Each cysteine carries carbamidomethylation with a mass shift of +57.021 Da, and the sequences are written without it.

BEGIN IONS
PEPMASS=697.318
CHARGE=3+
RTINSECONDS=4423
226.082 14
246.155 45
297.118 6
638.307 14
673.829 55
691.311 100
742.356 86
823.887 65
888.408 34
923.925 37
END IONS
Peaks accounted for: b2-H2O 226.082 | y2 246.155 | b3-H2O 297.118 | y11 2+ 638.307 | y12 2+ 673.829 | precursor-H2O 3+ 691.311 | y13 2+ 742.356 | y14 2+ 823.887 | y15 2+ 888.408 | y16 2+ 923.925
Leading candidate: ENAEYHAAREEQGMVEAR - 0.90
Share of listed intensity explained: 100%
Cleavages seen: 7 of 17
Source protein: Transcription elongation factor GreA (greA, Q88DU7)
Organism: Pseudomonas putida
Neutral mass: 2088.932 Da
Order not fixed by the main ion series: E1-N2, A8-E16, A17-R18

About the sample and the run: Sampled organism(s): Pseudomonas putida KT2440. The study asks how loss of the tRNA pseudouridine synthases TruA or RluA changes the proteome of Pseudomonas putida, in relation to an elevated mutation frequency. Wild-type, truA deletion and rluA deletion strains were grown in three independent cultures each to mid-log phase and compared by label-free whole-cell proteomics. Sample details: strain: PaW85 (KT2440 isogenic); material: whole cells; genotype: rluA deletion; medium: M9 glucose + casamino acids; time: mid-log phase. Protein cleavage by trypsin. Instrument = LTQ Orbitrap XL.